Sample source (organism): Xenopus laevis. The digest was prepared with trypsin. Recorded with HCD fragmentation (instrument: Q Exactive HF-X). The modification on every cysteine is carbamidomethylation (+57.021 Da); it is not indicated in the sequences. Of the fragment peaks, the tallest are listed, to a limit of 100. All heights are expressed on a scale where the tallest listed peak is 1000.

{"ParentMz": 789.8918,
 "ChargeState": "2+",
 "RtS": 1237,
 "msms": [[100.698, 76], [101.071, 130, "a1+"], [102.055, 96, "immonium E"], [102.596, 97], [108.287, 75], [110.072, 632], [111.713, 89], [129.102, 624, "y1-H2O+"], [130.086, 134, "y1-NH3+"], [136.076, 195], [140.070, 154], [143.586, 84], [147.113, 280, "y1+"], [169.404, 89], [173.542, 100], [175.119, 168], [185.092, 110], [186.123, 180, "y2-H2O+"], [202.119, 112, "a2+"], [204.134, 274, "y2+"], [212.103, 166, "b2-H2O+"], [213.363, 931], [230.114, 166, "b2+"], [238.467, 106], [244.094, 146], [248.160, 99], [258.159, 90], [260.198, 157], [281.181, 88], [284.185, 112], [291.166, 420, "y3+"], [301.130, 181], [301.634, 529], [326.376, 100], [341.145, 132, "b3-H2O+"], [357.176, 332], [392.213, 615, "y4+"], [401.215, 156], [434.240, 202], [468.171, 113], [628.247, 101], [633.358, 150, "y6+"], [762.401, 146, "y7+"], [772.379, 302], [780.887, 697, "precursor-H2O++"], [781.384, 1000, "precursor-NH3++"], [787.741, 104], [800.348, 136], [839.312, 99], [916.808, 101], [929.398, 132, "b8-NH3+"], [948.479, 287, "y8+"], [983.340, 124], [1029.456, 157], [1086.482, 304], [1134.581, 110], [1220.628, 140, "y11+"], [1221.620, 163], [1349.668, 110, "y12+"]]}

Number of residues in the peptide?
Residue count: 14.

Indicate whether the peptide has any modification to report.
No, there is none to report.

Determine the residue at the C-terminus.
K = lysine.

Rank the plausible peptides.
QTESGKWEQITSGK
How sure: 0.99

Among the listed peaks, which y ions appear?
y1, y2, y3, y4, y6, y7, y8, y11 and y12.